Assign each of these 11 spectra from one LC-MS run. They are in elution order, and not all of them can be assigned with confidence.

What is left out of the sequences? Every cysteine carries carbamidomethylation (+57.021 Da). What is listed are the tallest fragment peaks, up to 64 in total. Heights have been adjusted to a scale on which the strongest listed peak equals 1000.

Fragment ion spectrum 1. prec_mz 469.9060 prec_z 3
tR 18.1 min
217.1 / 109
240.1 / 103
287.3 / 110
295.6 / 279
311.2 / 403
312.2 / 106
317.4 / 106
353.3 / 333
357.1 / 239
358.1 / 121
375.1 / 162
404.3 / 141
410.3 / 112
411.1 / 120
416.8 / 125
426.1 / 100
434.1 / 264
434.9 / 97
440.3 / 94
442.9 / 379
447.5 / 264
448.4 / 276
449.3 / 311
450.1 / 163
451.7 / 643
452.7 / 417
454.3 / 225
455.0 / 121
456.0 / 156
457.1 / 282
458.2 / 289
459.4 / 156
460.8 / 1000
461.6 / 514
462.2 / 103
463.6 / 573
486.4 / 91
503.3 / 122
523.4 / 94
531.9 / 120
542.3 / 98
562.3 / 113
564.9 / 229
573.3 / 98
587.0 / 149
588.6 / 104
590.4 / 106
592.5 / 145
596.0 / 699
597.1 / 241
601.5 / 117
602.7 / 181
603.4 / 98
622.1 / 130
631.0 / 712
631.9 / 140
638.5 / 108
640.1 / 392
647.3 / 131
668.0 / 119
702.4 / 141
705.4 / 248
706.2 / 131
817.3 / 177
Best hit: no confident match

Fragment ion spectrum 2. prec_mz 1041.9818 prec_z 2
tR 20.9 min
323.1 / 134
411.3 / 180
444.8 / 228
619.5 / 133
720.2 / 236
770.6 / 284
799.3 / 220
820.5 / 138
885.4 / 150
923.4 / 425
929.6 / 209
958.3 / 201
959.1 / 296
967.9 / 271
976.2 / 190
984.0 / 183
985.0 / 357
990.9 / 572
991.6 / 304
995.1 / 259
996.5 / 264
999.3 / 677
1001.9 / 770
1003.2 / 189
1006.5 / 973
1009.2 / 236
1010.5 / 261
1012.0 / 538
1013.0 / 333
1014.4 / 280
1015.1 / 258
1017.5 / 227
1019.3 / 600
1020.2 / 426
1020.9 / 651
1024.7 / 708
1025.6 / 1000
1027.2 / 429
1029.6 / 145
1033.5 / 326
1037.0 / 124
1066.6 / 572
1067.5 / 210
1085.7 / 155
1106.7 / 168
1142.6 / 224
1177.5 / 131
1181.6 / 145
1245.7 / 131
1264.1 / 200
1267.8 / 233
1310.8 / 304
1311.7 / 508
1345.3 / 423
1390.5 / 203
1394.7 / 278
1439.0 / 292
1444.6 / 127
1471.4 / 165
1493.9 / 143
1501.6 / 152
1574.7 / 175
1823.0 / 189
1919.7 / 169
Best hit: no peptide assigned

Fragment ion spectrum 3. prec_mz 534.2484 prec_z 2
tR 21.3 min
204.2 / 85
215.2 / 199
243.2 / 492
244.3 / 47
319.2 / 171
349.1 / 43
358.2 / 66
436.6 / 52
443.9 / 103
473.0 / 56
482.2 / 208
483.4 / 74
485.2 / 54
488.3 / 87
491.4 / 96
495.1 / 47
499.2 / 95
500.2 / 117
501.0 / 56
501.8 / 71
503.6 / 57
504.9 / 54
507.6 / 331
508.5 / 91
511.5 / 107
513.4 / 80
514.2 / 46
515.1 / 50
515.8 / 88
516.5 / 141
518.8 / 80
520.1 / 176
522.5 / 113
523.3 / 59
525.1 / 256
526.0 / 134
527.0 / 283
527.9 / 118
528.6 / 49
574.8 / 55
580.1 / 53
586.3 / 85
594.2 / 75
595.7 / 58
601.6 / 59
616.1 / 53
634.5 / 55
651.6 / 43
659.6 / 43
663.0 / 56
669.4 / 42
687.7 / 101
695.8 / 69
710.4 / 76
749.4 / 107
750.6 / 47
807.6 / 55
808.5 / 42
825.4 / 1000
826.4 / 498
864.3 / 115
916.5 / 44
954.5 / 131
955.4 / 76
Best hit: unidentified

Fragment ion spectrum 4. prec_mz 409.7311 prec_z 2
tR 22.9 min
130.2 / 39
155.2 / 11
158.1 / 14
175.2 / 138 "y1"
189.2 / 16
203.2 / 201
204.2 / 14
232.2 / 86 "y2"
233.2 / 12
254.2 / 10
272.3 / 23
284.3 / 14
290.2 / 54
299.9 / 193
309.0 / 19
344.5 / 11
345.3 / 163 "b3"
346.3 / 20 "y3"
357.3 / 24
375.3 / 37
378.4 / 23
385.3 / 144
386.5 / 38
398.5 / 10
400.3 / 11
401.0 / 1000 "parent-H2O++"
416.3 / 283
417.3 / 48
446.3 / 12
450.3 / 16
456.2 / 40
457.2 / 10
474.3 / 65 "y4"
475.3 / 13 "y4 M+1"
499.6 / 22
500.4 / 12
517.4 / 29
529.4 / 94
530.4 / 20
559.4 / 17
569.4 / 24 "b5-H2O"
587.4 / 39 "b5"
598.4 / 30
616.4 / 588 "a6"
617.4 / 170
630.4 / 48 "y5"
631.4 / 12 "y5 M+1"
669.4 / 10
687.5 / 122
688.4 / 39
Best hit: STRKNGR (weak)

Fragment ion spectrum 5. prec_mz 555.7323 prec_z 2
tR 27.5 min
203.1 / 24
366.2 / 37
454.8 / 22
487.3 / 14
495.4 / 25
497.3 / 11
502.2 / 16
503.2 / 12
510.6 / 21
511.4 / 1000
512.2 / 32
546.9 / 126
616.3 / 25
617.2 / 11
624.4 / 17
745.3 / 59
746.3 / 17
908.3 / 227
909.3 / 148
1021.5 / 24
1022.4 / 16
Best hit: unidentified

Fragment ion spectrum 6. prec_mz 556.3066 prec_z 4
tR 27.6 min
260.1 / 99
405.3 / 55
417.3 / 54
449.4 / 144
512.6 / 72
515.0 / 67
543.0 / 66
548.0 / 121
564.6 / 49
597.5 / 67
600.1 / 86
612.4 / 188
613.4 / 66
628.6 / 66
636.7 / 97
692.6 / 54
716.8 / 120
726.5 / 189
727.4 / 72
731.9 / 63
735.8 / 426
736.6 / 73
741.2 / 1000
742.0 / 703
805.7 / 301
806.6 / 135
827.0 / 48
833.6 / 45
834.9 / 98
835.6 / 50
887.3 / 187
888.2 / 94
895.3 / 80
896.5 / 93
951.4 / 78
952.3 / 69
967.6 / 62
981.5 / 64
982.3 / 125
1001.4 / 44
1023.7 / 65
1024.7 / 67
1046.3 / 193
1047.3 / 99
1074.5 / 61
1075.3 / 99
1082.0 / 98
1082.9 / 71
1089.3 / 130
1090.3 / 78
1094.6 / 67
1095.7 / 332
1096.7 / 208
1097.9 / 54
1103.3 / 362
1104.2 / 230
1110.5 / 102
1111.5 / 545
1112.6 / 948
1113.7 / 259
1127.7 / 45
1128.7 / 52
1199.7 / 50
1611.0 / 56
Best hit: unidentified

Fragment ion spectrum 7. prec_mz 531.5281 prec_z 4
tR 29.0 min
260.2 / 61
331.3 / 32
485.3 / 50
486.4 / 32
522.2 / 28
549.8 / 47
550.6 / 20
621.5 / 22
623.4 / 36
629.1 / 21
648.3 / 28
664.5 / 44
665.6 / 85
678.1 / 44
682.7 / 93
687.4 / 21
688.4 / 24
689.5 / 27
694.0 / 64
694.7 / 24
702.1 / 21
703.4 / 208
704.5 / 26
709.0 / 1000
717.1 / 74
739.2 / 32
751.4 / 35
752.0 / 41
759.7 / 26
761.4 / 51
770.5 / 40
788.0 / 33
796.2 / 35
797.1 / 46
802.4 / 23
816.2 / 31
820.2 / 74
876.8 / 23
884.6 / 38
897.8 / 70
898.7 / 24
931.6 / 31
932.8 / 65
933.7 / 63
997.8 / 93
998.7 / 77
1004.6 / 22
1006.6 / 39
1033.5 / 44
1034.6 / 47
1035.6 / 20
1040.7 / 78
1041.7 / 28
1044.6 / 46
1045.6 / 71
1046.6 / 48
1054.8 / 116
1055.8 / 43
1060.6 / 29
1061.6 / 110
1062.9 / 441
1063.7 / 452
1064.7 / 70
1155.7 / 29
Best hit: none found

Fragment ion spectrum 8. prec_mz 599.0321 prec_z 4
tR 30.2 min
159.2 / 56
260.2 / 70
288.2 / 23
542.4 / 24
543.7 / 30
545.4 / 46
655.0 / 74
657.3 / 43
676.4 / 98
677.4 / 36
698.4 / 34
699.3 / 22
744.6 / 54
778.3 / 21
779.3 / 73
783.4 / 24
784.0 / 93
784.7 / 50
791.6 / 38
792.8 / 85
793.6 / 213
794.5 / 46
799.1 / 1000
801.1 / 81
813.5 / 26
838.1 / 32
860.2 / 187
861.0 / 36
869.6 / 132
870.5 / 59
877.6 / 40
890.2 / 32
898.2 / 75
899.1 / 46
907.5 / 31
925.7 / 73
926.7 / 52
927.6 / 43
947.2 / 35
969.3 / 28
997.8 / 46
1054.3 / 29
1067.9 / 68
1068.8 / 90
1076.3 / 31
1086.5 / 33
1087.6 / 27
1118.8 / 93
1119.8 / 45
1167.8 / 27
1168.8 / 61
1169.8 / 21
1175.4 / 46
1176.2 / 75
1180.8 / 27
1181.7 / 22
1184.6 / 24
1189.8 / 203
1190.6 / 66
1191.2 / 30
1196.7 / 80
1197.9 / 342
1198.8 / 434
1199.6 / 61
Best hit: no reliable match

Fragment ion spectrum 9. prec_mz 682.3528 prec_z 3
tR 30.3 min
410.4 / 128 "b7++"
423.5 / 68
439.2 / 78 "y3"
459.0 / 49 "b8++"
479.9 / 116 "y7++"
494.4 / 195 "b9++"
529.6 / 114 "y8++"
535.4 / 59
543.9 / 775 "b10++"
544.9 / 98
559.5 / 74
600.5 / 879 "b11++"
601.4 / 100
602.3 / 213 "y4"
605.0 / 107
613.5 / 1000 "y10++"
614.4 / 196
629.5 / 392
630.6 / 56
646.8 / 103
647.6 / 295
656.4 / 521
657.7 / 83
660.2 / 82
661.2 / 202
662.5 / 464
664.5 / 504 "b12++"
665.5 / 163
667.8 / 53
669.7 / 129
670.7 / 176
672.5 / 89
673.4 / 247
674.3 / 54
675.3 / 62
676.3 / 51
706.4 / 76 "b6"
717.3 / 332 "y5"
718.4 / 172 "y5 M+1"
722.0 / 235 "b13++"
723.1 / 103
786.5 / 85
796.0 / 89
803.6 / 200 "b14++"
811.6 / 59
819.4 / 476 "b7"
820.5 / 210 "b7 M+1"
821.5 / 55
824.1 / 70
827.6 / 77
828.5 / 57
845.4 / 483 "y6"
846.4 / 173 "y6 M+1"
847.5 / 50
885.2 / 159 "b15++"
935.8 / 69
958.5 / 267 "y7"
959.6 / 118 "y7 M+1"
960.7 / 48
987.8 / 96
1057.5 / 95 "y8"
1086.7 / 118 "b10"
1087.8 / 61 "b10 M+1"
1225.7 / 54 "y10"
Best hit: FNHHGLIPAVLQDYYTR at M+1 (strong)
Backbone bonds with an ion: 10 of 16

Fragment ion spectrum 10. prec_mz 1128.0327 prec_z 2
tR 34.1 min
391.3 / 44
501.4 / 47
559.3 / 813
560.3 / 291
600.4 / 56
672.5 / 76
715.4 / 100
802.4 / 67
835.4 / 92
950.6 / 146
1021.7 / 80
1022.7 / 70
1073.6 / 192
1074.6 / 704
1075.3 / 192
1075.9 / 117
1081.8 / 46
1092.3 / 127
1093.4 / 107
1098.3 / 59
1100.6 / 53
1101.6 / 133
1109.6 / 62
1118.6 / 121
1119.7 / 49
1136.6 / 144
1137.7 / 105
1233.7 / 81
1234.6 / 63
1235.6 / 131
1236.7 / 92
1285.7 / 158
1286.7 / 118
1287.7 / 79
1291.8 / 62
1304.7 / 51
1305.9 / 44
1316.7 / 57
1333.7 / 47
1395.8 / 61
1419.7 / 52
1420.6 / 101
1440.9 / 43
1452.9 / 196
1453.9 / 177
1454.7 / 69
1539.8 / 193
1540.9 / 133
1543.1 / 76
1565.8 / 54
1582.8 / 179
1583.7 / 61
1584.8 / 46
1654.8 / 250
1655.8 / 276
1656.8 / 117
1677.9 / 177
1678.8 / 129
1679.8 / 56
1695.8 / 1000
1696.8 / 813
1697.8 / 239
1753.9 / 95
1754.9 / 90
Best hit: no confident match

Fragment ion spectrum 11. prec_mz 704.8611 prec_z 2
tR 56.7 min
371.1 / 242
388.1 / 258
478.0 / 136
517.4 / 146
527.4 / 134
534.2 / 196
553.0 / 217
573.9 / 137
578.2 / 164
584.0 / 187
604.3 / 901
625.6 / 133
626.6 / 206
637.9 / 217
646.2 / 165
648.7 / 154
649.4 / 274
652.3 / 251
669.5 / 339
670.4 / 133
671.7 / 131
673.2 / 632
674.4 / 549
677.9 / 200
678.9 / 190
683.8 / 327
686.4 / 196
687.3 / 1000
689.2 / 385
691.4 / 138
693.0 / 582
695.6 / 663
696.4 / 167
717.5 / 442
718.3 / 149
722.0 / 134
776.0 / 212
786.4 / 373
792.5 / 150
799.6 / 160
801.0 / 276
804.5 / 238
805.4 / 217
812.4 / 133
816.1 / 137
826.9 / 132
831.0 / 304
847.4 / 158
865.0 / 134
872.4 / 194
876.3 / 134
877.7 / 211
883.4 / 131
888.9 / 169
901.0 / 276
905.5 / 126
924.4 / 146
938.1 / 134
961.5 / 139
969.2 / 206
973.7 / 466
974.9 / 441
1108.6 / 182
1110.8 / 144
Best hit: no reliable match

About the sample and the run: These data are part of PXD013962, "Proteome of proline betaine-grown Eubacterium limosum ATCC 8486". Material from Eubacterium limosum was analysed. The study asks which enzymes let the human gut acetogen Eubacterium limosum demethylate proline betaine to N-methyl proline. Cells grown on defined medium with proline betaine were profiled by proteomics, and the proteomes were compared with lactate-grown cells to find the proline betaine:tetrahydrofolate methyltransferase system. Cleaved with trypsin. Mass spectrometer used: Orbitrap Fusion. Fragment masses are of low resolution, good to about 0.5 m/z.